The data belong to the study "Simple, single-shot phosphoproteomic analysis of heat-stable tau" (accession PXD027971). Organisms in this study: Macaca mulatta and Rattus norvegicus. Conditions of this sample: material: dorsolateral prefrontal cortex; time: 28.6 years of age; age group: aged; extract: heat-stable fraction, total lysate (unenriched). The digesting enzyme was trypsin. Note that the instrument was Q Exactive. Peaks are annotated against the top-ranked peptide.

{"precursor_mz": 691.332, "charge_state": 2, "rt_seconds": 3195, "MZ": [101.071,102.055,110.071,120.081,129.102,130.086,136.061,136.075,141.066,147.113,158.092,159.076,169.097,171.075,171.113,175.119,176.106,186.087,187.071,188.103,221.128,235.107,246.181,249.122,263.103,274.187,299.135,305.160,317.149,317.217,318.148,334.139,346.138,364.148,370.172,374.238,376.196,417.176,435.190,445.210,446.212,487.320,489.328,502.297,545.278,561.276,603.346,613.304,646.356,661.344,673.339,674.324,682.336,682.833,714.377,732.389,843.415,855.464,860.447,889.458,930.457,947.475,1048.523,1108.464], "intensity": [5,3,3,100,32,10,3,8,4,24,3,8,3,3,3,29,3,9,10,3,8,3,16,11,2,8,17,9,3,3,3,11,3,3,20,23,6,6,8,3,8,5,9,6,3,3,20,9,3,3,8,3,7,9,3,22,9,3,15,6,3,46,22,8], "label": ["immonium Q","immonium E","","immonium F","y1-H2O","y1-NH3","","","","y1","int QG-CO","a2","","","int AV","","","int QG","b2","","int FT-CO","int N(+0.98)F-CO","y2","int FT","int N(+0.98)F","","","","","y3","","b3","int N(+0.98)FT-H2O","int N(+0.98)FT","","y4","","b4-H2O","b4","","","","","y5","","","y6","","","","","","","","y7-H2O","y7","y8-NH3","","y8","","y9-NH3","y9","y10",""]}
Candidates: {"AN(+0.98)FTSQETQGAVK": "98%"}
PTMs: deamidation on N2 | Formula: C58H92N16O23 | Explained intensity: 68% | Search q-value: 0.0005 | Precursor neutral mass: 1380.649 Da